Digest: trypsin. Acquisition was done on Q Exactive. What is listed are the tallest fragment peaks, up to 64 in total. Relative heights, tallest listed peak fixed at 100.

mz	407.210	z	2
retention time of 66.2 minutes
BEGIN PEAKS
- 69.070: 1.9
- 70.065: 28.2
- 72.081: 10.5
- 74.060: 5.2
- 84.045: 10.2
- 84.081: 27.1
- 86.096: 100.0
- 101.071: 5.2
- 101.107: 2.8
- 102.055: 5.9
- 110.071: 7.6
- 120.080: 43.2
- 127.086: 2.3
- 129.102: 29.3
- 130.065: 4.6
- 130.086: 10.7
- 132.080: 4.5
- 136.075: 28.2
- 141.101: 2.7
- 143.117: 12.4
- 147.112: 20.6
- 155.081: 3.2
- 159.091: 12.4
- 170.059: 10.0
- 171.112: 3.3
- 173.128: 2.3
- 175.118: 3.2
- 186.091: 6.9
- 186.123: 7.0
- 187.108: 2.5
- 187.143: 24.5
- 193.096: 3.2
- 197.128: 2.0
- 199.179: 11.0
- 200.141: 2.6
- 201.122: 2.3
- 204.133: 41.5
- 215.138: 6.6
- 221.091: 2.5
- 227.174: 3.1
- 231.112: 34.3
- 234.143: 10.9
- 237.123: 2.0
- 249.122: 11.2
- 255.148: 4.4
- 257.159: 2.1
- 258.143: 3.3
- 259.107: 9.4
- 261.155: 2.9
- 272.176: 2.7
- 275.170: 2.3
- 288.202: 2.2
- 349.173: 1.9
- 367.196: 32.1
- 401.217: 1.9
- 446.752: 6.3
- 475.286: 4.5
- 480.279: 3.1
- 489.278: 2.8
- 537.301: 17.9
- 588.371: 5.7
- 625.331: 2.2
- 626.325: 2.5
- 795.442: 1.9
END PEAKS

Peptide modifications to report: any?
None to report.

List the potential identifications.
- EFGLYGK 99%

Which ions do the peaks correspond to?
84.045 -> imm E-H2O; 84.081 -> imm K-NH3; 86.096 -> imm L/I; 101.107 -> imm K; 102.055 -> a1; 120.080 -> imm F; 129.102 -> y1-H2O; 130.086 -> y1-NH3; 136.075 -> imm Y; 143.117 -> internal-GL-CO; 147.112 -> y1; 171.112 -> internal-GL; 186.123 -> y2-H2O; 187.108 -> y2-NH3; 193.096 -> internal-YG-CO; 204.133 -> y2; 221.091 -> internal-YG; 249.122 -> a2; 259.107 -> b2-H2O; 367.196 -> y3; 480.279 -> y4; 537.301 -> y5

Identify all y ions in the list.
y1, y2, y3, y4 and y5.